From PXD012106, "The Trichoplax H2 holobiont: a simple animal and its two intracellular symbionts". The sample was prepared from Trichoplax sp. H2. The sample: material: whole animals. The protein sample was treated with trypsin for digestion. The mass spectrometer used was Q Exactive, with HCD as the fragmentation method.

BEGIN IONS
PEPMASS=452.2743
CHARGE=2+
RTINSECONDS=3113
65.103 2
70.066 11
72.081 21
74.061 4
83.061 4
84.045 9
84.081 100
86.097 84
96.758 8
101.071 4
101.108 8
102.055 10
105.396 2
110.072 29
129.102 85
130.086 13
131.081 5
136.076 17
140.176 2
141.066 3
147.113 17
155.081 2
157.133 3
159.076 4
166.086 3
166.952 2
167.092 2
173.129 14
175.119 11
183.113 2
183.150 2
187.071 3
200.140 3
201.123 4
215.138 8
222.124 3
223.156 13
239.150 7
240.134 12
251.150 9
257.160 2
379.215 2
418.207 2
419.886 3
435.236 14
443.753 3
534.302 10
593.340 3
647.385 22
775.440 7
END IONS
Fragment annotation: y1+ (175.119), y3+ (435.236), y4+ (534.302), y5+ (647.385), y6+ (775.440), b2+ (257.160), y3-NH3+ (418.207), b2-H2O+ (239.150), b2-NH3+ (240.134), a1+ (101.108), immonium P (70.066), immonium V (72.081), immonium Q-NH3 (84.045), immonium K-NH3 (84.081), immonium L/I (86.097), immonium Q (101.071), immonium Y (136.076)
Putative peptide: KQIVPYR
Posterior probability: 0.99
Formula: C42H70N12O10
Calculated monoisotopic mass: 902.5338 Da
Precursor error: +0.3 ppm
Precursor neutral mass: 902.534 Da